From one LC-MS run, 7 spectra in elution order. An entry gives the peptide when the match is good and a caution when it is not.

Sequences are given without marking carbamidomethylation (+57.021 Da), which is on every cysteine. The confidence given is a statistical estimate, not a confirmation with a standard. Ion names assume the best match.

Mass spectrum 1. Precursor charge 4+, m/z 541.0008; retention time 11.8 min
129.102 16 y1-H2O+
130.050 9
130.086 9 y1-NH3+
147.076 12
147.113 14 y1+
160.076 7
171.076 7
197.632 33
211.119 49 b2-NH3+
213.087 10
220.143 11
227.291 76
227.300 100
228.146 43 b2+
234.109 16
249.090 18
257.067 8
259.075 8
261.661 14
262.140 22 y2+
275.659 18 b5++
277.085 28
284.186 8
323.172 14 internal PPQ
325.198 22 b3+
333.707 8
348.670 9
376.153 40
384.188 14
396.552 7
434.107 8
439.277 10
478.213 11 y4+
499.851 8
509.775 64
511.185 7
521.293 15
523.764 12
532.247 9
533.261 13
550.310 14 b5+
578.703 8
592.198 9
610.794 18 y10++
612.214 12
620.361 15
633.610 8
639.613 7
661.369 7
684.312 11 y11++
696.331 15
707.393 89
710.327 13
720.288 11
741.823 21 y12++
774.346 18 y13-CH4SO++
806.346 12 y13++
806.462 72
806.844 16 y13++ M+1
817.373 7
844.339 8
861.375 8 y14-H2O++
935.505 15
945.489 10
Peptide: ARPPQEDM[Oxidation]TDREQLTN[Deamidated]DK
Probability: 95%
Mods: oxidation on M8 and deamidation on N16
Formula: C86H141N27O36S
Source protein: Integrin alpha-8 (ITGA8, P53708)
Location: 1042-1059

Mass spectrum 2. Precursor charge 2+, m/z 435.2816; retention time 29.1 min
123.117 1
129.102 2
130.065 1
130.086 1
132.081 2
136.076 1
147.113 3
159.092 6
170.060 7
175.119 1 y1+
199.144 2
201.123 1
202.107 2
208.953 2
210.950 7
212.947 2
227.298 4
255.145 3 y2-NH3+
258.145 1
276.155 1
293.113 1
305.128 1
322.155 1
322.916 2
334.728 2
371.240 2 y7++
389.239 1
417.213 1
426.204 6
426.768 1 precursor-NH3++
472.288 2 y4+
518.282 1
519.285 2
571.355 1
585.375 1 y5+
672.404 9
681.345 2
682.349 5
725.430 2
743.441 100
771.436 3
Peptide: KGVISIPR
Probability: 75%

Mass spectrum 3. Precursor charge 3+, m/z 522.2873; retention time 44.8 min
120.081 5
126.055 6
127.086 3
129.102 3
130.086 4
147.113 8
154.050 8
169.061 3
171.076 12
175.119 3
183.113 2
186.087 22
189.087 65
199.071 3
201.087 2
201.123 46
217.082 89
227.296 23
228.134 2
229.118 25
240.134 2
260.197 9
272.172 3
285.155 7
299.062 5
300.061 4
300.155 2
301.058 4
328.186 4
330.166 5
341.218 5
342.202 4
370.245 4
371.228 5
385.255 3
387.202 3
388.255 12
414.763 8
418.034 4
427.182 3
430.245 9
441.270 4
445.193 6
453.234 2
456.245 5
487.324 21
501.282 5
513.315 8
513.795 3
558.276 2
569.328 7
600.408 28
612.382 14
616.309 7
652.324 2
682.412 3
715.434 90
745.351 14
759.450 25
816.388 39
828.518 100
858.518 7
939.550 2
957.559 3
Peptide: unknown

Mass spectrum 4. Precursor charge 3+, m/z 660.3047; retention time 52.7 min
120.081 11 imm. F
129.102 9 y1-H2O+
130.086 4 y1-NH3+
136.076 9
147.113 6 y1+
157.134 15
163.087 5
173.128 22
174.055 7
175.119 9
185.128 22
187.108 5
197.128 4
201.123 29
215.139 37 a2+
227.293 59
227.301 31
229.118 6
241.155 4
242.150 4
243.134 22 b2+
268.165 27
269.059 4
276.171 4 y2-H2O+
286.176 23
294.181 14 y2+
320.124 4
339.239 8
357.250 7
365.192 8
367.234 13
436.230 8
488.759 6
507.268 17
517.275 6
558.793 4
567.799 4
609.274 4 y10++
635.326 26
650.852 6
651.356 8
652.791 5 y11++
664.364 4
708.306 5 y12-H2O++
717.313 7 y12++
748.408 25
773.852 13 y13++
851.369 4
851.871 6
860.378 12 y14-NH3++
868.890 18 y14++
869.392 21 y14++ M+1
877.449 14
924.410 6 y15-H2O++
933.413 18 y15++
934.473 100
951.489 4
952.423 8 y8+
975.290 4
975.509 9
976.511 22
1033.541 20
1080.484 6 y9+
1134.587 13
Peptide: IEW[Trp->Kynurenin]LESHQDADIEDFK
Probability: 90%
Mods: oxidation to kynurenine on W3
Formula: C87H127N21O32
Source protein: Endoplasmic reticulum chaperone BiP (HSPA5, P11021)
Location: 602-617

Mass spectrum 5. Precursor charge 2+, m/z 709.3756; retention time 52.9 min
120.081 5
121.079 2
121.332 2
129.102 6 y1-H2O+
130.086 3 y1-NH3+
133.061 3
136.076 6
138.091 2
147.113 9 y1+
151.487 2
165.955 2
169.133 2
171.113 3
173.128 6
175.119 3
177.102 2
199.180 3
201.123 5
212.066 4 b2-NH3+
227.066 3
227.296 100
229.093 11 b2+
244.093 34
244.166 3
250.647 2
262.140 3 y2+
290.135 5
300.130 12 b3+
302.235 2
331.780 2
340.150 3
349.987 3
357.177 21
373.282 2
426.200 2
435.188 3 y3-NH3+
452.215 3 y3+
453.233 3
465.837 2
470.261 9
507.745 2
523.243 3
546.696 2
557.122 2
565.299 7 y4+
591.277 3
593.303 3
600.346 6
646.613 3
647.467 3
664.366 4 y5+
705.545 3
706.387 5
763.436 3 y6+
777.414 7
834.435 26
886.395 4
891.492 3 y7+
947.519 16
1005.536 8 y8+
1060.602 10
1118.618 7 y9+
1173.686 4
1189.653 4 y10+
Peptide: NNALNQVVLW[Trp->Kynurenin]DK
Probability: 90%
Mods: oxidation to kynurenine on W10
Formula: C62H100N18O20
Source protein: Signal peptidase complex subunit 3 (SPCS3, P61009)
Location: 97-108

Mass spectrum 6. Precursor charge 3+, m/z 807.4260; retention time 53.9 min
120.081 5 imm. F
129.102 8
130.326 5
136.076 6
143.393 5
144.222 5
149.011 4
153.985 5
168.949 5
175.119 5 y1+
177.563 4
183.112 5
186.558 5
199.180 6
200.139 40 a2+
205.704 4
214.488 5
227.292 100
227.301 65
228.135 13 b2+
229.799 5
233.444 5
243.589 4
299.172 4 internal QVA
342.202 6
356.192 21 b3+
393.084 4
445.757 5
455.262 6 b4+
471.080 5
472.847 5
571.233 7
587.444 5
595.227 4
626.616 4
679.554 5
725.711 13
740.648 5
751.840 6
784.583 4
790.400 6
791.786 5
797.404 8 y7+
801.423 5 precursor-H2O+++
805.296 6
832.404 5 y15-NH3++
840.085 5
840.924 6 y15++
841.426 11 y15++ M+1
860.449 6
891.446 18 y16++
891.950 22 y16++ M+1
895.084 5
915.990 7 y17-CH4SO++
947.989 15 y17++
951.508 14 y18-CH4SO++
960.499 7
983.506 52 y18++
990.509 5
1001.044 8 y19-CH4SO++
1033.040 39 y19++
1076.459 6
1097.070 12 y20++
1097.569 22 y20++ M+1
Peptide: NLQVALTS[Dehydrated]KQQSLETAM[Oxidation]SFVAR
Probability: 10%
Other contenders: NLQVALTSKQQS[Dehydrated]LETAM[Oxidation]SFVAR (10%); NLQVALTSKQQSLET[Dehydrated]AM[Oxidation]SFVAR (5%); NLQVALTSKQQSLETAM[Oxidation]S[Dehydrated]FVAR (5%)
Same sequence; the site is what is uncertain.

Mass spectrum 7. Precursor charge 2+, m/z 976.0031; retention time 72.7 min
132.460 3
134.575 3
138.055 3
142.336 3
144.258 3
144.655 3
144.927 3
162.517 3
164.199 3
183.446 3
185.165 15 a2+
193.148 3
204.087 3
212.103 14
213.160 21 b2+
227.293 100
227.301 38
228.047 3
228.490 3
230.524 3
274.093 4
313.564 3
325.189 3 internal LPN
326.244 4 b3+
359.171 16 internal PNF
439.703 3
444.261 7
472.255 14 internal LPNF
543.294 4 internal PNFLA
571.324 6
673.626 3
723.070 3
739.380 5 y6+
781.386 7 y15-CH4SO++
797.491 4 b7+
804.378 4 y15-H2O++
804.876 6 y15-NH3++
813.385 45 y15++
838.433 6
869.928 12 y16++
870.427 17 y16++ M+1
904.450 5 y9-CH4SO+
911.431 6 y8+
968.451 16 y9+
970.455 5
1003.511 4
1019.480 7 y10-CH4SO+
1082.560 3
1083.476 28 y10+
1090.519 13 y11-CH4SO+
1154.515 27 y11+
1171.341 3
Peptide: VILPNFLAN[Deamidated]GGDGFQM[Oxidation]IK
Probability: 90%
Mods: deamidation on N9 and oxidation on M16
Formula: C89H139N21O26S
Source protein: 5'-nucleotidase (NT5E, P21589)
Location: 495-512

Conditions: The sample comes from Homo sapiens. Carotid endarterectomy specimens from symptomatic and asymptomatic patients were dissected into the maximally diseased plaque zone and adjacent marginal zones. Extracellular vesicles were isolated from each region and profiled by label-free proteomics alongside a subset of intact tissues. The aim is to see how the plaque vesicle proteome differs by symptom status and tissue region. The sample was digested using trypsin. Precursors were fragmented using HCD; instrument: Orbitrap Exploris 480.